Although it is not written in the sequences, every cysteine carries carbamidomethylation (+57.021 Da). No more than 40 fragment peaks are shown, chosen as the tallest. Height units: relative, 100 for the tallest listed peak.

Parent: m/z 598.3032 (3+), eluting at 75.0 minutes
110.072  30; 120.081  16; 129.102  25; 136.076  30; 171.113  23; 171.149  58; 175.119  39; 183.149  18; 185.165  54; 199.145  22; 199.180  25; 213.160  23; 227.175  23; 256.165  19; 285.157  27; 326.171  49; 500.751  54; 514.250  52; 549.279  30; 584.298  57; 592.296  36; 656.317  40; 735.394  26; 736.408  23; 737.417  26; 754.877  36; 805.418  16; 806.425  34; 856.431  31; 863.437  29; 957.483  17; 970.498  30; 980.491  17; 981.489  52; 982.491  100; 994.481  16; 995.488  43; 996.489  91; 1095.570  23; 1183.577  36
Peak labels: 656.317 y6, 856.431 y8, 957.483 y9, 1183.577 y11, 592.296 y11++, 754.877 y14++, 171.113 b2, 285.157 b3, 129.102 y1-H2O, 110.072 Imm-H
Putative peptide: LGNPLDPETSLGPM[Oxidation]AHK
Probability: 90%
Modifications: oxidation on M14; Calculated mass: 1791.8825 Da; Error: +2.9 ppm; Matched intensity: 22%; Order not shown by the fragments: L1-G2, P4-D6, P7-E8, S10-L11, G12-K17

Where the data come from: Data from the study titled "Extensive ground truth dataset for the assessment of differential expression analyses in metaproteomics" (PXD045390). Protein cleavage by trypsin. MS/MS on Orbitrap Exploris 480, fragmentation by HCD.